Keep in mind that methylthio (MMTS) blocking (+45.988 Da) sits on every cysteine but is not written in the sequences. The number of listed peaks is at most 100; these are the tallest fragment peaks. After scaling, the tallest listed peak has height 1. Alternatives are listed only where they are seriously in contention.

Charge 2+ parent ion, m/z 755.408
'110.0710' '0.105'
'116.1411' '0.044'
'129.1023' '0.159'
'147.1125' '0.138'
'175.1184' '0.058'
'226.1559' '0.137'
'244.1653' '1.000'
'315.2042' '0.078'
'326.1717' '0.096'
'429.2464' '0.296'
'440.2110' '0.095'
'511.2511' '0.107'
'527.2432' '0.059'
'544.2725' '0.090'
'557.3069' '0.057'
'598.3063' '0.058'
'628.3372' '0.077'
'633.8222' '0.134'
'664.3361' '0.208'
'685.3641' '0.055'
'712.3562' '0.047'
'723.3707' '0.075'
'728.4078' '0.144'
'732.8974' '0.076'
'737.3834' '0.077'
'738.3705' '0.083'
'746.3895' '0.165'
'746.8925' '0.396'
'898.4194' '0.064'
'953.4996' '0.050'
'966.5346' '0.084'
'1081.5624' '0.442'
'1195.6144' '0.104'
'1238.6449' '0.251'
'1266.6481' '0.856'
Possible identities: {"RSEALAGAPLDNAPK": "95%"}
Chemical formula: C64H108N20O22
Theoretical neutral mass: 1508.7947 Da
Bond coverage: 8 of 14
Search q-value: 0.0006
Organism: Rattus norvegicus
Order not fixed by the main ion series: R1-L5, A8-L10
Annotated peaks: 244.1653 = y2 | 1266.6481 = b13 | 1081.5624 = b11 | 746.8925 = p-NH3²⁺ | 429.2464 = y4 | 1238.6449 = a13 | 746.3895 = p-H2O²⁺ | 129.1023 = y1-H2O | 147.1125 = y1 | 226.1559 = y2-H2O | 633.8222 = b13²⁺ | 511.2511 = int PLDNA | 1195.6144 = b12 | 326.1717 = int PLD | 440.2110 = int PLDN | 544.2725 = y5 | 966.5346 = b10 | 315.2042 = y3 | 628.3372 = b6 | 737.3834 = y7-NH3 | 527.2432 = y5-NH3 | 598.3063 = b12²⁺ | 557.3069 = b5 | 685.3641 = b7 | 953.4996 = y10

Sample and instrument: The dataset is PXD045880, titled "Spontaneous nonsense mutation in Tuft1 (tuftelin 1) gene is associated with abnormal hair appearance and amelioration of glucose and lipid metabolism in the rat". Sample from Rattus norvegicus. Conditions of this sample: strain: BXH6 recombinant inbred; material: liver; genotype: wild type. Protein digestion was performed with trypsin. Peptides were fragmented with HCD and the spectra were recorded on Orbitrap Exploris 480.